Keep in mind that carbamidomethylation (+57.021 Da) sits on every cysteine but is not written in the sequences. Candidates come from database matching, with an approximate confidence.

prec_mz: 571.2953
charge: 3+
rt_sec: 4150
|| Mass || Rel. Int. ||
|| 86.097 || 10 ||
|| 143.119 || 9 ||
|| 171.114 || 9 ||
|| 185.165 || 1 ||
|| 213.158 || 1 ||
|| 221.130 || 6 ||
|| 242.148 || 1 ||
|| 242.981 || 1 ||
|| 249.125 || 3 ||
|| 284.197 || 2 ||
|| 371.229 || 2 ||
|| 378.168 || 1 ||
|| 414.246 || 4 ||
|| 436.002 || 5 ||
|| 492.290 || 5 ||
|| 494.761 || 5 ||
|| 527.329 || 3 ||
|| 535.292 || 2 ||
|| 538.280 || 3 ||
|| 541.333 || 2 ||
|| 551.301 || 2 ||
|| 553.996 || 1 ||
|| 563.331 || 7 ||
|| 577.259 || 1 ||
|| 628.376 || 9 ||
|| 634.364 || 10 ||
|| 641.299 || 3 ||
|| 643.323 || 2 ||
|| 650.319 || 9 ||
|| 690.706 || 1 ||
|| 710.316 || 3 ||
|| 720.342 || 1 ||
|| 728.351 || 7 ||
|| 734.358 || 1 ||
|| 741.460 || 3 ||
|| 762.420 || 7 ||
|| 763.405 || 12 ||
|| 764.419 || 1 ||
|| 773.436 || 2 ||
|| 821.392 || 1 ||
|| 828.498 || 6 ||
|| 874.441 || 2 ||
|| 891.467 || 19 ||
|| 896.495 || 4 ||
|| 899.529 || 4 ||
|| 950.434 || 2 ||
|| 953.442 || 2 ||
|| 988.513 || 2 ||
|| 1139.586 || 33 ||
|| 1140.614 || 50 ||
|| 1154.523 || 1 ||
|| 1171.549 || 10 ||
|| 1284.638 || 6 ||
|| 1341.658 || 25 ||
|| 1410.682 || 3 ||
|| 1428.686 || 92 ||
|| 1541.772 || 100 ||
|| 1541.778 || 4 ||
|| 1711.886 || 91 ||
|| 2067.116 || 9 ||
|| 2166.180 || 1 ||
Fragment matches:
y4	551.301
y10	1171.549
y11 +L	1284.638
y12 +G	1341.658
y13 +S	1428.686
y14 +I	1541.772
b2 +AV	171.114
b3 +I	284.197
b4 +S	371.229
b6 +GL	541.333
y6-17	720.342
y7-17	821.392
y8-17	950.434
y10-17	1154.523
y13-18	1410.682
a2	143.119
p	1711.886
internal VI-28	185.165
internal VI	213.158
immonium L/I	86.097
First choice: AVISGLGFETADRYGR
Estimated probability: 90%
Modifications: none
Elemental formula: C75H118N22O24
Precursor error: -2.8 ppm
Matched intensity: 59%
Bonds covered: 6 of 15
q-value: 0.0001
Observed mass: 1710.864 Da
Order not shown by the fragments: A1-V2, G7-D12, R13-R16
Looks chimeric with: TFEQAAGFLR, 2+, precursor 570.30. Ions: b2 249.125, b3 378.168, y4 492.290, y5 563.331, b5 577.259, y6 634.364, y7 762.420, y8 891.467

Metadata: The sample was sourced from Pseudomonas fluorescens. Experimental condition: material: cells; medium: BHI broth; time: 24 h growth; extract: whole-cell lysate, tryptic digest. The peptides come from proteins digested with trypsin. MS used: TripleTOF 6600.